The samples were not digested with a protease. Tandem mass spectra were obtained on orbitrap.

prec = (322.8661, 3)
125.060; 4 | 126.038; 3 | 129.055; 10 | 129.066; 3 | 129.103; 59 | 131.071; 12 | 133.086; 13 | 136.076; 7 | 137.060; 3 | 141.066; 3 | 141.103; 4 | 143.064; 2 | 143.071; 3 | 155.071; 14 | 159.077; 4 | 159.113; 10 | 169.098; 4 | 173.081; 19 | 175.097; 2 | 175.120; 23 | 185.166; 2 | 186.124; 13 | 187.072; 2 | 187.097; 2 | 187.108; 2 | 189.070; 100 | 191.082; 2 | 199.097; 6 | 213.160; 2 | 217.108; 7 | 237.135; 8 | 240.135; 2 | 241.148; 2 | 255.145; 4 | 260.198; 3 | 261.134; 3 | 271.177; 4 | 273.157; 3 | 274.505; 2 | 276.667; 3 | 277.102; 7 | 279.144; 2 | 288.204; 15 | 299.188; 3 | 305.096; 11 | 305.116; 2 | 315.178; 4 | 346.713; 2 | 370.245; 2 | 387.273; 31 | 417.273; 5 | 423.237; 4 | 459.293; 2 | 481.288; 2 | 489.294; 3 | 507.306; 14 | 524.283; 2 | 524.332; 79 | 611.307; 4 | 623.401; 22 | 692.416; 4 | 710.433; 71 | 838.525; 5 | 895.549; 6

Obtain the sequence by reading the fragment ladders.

The precursor at m/z 322.8661 with charge 3+ has a neutral mass of 965.576 Da.

From the C-terminus, the y series, with water plus one proton (19.018) as its origin:
y1 175.120: +156.102 = R
y2 288.204: +113.084 = L/I
y3 387.273: +99.069 = V
y4 524.332: +137.059 = H
y5 623.401: +99.069 = V
y6 710.433: +87.032 = S
y7 838.525: +128.092 = K
y8 895.549: +57.024 = G
Interval from the last y ion to the full peptide (MH+): 71.03 = A

The matched peptide is AGKSVHVLR, calculated mass 965.577 Da. The steps do not tell L from I, so the letters chosen there are not shown by the ladders.

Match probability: 99%
Fragment annotation:
- y4, 524.332
- y6, 710.433
- y3, 387.273
- y1, 175.120
- y5, 623.401
- y2, 288.204
- y4-NH3, 507.306
- int(GK), 186.124
- int(SV-CO), 159.113
- int(VH), 237.135
- y8, 895.549
- y7, 838.525
- int(SVHV), 423.237
- y2-NH3, 271.177
- y6-H2O, 692.416
- int(SV-H2O), 169.098
- int(GKS-H2O), 255.145
- int(GKS), 273.157
- b2, 129.066
- y8+++, 299.188
- int(VL-CO), 185.166
- int(SV), 187.108
- b3-NH3, 240.135
- y6-H2O++, 346.713
- y3-NH3, 370.245
- int(VL), 213.160